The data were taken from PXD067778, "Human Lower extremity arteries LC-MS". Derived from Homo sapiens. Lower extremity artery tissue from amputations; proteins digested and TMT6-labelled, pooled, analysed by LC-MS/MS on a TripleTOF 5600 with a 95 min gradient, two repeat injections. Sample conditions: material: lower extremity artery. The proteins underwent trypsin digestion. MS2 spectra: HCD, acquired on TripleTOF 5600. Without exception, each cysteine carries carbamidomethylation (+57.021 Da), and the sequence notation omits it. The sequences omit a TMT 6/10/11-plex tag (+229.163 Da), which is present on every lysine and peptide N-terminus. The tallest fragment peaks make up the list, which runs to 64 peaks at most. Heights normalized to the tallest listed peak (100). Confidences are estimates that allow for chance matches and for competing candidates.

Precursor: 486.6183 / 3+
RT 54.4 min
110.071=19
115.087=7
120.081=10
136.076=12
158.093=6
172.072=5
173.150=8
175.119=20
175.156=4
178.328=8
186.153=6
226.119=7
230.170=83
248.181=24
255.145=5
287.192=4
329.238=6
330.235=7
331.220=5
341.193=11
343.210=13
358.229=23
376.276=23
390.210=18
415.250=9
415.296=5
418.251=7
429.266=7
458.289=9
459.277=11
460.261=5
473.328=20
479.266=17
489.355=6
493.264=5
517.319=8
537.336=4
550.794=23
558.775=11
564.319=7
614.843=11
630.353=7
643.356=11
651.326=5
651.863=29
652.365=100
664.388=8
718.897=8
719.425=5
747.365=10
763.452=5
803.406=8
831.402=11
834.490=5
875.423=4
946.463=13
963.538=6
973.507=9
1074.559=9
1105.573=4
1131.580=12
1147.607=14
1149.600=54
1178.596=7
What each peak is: F immonium = 120.081, tag ion = 230.170, b1 = 331.220, y1 = 376.276, b2 = 418.251, y2 = 473.328, b3 = 517.319, y8^2 = 564.319, b4 = 664.388, b5 = 763.452, b6 = 834.490
Peptide candidates: {"TSVFVAEPK with a sodium ion in place of a proton (+21.982 Da); the site is not settled": "40%", "none of these": "60%"}
Observed mass: 1456.833 Da